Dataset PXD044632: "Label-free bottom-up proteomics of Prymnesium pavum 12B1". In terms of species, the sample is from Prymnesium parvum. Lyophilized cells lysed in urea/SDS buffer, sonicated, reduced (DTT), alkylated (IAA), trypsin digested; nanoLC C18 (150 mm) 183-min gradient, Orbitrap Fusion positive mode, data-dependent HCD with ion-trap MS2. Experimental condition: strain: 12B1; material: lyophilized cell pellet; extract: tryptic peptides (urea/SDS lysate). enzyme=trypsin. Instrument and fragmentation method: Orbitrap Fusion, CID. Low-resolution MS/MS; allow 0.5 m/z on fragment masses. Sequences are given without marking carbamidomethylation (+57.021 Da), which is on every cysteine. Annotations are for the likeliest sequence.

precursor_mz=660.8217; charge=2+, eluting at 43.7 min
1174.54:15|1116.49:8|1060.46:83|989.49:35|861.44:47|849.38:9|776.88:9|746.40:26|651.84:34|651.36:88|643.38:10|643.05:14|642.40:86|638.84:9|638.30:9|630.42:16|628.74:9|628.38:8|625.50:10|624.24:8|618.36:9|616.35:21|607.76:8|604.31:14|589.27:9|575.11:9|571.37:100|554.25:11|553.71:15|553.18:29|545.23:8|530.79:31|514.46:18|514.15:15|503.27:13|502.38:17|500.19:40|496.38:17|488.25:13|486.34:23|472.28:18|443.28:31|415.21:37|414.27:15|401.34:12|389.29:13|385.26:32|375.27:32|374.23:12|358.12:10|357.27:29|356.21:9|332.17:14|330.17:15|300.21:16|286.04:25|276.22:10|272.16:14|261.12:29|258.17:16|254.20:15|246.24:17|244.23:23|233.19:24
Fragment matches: y2 +VK = 246.24; y3 +E = 375.27; y4 +Q = 503.27; y5 +D = 618.36; y6 +Q = 746.40; y7 +D = 861.44; y8 +Q = 989.49; y9 +A = 1060.46; y9++ = 530.79; y10++ +F = 604.31; b2 +LF = 261.12; b3 +A = 332.17; b10 = 1174.54; y3-H2O = 357.27; b4-NH3 = 443.28; a2 = 233.19; y4-NH3 or y8-H2O++ = 486.34; prec-H2O++ = 651.36; y3-H2O M+1 = 358.12
Suggested sequence: LFAQDQDQEVK, 99%
Chemical formula: C57H89N15O21 | Precursor error: -5.2 ppm | Intensity explained: 40% | Bonds covered: 10 of 10 | Precursor neutral mass: 1319.629 Da